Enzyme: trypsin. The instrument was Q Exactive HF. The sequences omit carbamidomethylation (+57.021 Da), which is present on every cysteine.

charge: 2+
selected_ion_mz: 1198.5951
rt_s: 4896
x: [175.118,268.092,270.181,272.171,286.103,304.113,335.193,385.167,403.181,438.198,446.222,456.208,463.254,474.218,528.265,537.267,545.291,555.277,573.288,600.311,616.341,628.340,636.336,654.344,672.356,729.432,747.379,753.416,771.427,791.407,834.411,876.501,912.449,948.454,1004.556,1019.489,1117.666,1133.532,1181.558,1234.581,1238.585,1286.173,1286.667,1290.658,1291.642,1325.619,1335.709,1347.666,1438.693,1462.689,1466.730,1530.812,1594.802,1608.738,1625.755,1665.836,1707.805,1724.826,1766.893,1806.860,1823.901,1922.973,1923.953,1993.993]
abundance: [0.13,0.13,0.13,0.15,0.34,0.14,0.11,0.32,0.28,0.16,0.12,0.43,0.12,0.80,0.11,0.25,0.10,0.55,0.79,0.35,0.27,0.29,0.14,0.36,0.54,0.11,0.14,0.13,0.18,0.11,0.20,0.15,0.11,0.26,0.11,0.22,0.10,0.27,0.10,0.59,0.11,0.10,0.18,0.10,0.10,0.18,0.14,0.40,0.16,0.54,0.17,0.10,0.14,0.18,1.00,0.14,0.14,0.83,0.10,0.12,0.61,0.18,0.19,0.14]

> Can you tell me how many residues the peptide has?
It contains 22 residues.

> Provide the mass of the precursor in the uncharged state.
With 1.00728 as the proton mass, (m/z − 1.00728) × 2 = 2395.176 Da.

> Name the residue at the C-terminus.
K, that is, lysine.

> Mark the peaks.
270.181 → internal VAV
286.103 → b3-H2O
304.113 → b3
335.193 → y3
403.181 → b4
446.222 → y4-NH3
456.208 → b5-H2O
463.254 → y4
474.218 → b5
545.291 → a6
555.277 → b6-H2O
573.288 → b6
600.311 → y5
654.344 → b7-H2O
672.356 → b7
747.379 → y6
753.416 → b8-H2O
771.427 → b8
834.411 → y7
912.449 → y16++
948.454 → y8
1019.489 → y9
1133.532 → y10
1234.581 → y11
1347.666 → y12
1462.689 → y13
1608.738 → y14-NH3
1625.755 → y14
1707.805 → y15-NH3
1724.826 → y15
1806.860 → y16-NH3
1823.901 → y16
1922.973 → y17
1993.993 → y18

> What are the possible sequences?
- DSTVAVVVYDITNANSFHQTSK: very high, 99%

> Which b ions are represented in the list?
b3, b4, b5, b6, b7 and b8.

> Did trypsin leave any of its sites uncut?
The peptide contains none.

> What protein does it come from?
Rab6 (A0A7M7H7I3), residues 85 to 106 (shared; other genes: 1).